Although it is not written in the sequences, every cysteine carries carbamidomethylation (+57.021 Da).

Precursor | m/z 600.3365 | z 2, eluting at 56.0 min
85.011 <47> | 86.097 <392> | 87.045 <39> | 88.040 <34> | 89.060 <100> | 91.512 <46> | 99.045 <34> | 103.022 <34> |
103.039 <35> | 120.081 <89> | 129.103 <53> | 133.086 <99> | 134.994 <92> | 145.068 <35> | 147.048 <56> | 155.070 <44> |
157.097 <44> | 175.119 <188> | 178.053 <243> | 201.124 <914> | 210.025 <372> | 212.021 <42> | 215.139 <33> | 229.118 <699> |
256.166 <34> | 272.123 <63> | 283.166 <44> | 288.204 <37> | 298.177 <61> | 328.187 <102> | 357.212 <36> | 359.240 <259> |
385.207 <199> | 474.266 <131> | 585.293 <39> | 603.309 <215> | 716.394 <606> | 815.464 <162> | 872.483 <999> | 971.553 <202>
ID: DLVGVLEDAIR
Estimated probability: 0.99
Competing matches: none in contention
Mods: none; Formula: C52H90N14O18; Calculated monoisotopic mass: 1198.6558 Da; Error: +2.2 ppm; Intensity explained: 77%; Cleavages seen: 9 of 10; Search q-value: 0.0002; Order not fixed by the main ion series: D1-L2
Annotation: immonium L/I (86.097), a1 (88.040), internal-VG-CO (129.103), internal-VG (157.097), y1 (175.119), a2 (201.124), b2 (229.118), internal-VGV (256.166), y2 (288.204), b3 (328.187), a4 (357.212), y3 (359.240), b4 (385.207), y4 (474.266), y5-H2O (585.293), y5 (603.309), y6 (716.394), y7 (815.464), y8 (872.483), y9 (971.553)

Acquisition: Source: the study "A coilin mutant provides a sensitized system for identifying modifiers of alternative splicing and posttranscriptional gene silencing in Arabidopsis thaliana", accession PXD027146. Taxonomy: Arabidopsis thaliana. Sample details: strain: Col-0; material: seedlings; time: 2 weeks old. Protease for the digest: trypsin. Instrument: Q Exactive; fragmentation: HCD.